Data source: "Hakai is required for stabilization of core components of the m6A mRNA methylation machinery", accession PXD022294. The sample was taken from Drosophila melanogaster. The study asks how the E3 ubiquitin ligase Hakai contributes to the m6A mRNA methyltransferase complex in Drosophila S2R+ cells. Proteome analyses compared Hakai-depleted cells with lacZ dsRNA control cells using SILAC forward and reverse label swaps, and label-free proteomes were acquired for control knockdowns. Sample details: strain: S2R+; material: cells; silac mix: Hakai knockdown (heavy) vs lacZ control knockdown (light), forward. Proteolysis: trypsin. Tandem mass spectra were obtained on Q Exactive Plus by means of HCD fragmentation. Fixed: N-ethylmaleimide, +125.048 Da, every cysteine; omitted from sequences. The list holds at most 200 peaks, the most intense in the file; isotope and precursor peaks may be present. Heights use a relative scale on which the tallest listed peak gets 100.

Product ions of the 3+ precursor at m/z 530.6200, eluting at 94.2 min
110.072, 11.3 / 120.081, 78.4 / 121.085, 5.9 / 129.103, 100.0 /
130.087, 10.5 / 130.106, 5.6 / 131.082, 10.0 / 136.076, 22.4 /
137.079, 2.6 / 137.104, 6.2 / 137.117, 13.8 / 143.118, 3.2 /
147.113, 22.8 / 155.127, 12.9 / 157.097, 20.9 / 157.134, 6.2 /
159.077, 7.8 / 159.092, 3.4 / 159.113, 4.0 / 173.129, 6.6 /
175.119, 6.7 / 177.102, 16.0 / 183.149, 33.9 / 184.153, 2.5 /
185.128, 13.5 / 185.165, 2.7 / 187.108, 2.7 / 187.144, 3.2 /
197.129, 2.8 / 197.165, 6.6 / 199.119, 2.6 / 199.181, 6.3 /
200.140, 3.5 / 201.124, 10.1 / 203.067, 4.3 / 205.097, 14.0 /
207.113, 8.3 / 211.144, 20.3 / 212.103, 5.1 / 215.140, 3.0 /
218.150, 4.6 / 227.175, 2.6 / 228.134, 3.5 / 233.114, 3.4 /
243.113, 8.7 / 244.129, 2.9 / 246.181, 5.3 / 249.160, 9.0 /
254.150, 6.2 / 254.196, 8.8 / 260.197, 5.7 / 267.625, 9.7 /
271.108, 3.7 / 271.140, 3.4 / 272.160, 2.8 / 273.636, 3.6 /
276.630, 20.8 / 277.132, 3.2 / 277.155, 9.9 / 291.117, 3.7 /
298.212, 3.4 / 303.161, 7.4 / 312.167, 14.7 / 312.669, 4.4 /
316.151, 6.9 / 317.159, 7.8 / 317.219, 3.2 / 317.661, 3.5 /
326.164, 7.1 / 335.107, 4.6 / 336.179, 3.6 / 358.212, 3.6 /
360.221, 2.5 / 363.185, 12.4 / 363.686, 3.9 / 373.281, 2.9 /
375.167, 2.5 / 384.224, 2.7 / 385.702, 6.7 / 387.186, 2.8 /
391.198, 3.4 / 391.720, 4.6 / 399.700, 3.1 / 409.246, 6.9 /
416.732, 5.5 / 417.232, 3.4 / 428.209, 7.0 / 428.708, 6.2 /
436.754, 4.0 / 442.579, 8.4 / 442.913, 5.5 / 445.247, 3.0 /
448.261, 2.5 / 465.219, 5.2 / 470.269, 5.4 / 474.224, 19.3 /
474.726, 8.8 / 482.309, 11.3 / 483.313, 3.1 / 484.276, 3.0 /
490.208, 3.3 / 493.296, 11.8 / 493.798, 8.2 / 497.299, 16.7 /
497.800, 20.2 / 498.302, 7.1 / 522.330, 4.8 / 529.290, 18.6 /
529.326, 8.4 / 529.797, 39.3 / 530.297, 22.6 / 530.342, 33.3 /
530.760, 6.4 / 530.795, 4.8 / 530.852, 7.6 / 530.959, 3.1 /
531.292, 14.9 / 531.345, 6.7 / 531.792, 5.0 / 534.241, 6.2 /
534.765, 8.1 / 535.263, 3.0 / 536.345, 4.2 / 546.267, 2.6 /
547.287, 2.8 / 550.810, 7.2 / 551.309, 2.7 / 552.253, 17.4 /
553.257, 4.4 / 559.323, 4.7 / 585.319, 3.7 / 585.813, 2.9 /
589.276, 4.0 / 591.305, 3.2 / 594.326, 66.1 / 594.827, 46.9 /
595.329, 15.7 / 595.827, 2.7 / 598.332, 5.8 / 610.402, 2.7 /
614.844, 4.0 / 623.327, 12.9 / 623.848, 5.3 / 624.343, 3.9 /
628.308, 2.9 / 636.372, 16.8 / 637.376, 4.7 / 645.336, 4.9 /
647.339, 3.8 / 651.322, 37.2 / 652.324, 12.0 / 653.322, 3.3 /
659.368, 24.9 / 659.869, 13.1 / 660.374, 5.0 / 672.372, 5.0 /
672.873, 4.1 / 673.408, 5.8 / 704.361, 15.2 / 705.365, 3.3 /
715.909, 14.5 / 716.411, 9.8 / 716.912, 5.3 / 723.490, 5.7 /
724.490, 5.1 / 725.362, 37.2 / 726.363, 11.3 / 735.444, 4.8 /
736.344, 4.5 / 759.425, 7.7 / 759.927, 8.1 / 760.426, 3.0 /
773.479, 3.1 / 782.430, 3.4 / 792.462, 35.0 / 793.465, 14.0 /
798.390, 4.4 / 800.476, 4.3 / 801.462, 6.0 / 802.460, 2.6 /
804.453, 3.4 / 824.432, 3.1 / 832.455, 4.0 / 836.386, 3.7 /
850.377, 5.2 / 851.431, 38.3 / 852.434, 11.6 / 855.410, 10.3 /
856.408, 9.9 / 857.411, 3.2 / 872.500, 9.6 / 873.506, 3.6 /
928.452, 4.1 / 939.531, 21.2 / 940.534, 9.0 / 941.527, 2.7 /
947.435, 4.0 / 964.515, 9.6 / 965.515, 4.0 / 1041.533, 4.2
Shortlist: {"[+42.0106]-RHESVFGVNLYVK": "75%", "anything else": "25%"}
Annotated peaks: 147.113 y1, 246.181 y2, 409.246 y3, 522.330 y4, 636.372 y5, 735.444 y6, 792.462 y7, 939.531 y8, 470.269 y8²⁺, 199.119 b1, 336.179 b2, 465.219 b3, 233.114 b3²⁺, 552.253 b4, 276.630 b4²⁺, 651.322 b5, 326.164 b5²⁺, 798.390 b6, 399.700 b6²⁺, 855.410 b7, 428.209 b7²⁺, 534.765 b9²⁺, 591.305 b10²⁺, 129.103 y1-H2O, 130.087 y1-NH3, 534.241 b4-H2O, 267.625 b4-H2O²⁺, 317.159 b5-H2O²⁺, 623.327 a5, 271.140 int GVN, 316.151 int ESV, 384.224 int GVNL, 391.198 int NLY, 110.072 imm. H, 120.081 imm. F, 136.076 imm. Y, 121.085 imm. F isotope, 130.106 y1-H2O isotope, 137.079 imm. Y isotope, 277.132 b4²⁺ isotope, 317.661 b5-H2O²⁺ isotope, 428.708 b7²⁺ isotope, 535.263 b9²⁺ isotope, 553.257 b4 isotope, 637.376 y5 isotope, 652.324 b5 isotope, 653.322 b5 2nd isotope, 793.465 y7 isotope, 856.408 b7 isotope, 857.411 b7 2nd isotope, 940.534 y8 isotope